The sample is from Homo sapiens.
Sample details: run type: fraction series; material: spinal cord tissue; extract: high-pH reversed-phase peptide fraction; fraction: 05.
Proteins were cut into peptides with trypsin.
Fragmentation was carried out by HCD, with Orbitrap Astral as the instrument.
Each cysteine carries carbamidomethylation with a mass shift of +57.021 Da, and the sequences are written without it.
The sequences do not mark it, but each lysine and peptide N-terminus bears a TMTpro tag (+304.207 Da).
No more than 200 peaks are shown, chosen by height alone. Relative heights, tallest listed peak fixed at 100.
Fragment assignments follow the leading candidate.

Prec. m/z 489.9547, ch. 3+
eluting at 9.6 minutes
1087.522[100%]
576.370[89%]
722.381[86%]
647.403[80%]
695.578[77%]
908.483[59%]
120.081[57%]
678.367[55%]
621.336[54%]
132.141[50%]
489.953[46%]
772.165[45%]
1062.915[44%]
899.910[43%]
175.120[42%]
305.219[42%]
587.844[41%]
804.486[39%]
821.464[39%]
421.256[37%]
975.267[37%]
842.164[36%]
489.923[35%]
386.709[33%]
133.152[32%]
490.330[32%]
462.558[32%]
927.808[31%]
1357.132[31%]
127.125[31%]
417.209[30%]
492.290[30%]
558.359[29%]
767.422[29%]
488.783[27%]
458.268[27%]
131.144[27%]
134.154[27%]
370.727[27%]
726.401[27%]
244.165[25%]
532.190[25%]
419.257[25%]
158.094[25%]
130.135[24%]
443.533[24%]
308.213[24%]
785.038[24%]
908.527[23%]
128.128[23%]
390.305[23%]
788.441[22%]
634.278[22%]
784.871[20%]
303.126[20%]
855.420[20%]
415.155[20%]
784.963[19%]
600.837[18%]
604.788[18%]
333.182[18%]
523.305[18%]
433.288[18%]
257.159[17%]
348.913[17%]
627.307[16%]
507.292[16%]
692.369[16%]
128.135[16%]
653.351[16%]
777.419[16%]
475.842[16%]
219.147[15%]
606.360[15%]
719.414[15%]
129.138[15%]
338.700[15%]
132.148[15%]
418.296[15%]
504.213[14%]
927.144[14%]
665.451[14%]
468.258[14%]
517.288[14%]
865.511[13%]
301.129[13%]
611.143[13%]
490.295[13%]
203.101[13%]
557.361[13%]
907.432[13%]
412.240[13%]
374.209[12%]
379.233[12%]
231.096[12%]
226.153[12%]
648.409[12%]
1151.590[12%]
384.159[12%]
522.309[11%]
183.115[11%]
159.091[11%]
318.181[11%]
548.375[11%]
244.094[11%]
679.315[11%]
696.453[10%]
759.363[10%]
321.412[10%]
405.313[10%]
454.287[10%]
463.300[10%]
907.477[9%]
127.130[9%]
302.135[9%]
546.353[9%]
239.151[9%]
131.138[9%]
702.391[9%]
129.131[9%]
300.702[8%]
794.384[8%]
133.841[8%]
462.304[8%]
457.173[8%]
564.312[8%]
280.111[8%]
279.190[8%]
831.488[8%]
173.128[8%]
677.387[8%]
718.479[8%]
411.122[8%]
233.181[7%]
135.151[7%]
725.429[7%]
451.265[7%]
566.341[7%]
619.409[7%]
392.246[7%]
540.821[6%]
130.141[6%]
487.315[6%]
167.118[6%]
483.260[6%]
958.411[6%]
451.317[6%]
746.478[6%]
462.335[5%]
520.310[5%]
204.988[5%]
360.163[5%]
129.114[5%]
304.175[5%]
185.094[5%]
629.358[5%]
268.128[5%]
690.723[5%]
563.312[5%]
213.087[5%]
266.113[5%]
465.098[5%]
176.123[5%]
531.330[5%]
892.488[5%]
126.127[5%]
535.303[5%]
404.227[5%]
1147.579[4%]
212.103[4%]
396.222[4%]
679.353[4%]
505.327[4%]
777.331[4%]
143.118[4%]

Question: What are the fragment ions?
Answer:
  120.08 F immonium
  126.13 tag reporter
  127.13 tag reporter
  127.13 tag reporter
  128.13 tag reporter
  128.14 tag reporter
  129.11 R immonium
  129.13 tag reporter
  129.14 tag reporter
  130.14 tag reporter
  130.14 tag reporter
  131.14 tag reporter
  131.14 tag reporter
  132.14 tag reporter
  132.15 tag reporter
  133.15 tag reporter
  134.15 tag reporter
  135.15 tag reporter
  158.09 y1-NH3
  175.12 y1
  176.12 y1 13C
  257.16 y2-NH3
  302.14 int(TEA)
  318.18 int(AFV)
  390.31 a1
  404.23 y3-NH3
  418.30 b1
  421.26 y3
  487.32 b2-H2O
  489.95 p^3
  492.29 y4
  505.33 b2
  548.38 a3
  558.36 b3-H2O
  576.37 b3
  619.41 a4
  621.34 y5
  647.40 b4
  648.41 b4 13C
  718.48 a5
  722.38 y6
  746.48 b5
  821.46 y7
  892.49 y8

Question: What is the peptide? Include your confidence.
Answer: LSAAVTEAFVR
Match confidence: 0.99

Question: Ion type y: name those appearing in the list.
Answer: y1, y3, y4, y5, y6, y7 and y8.

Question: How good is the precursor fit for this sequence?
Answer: theoretical_mz=489.9545; error=+0.3 ppm.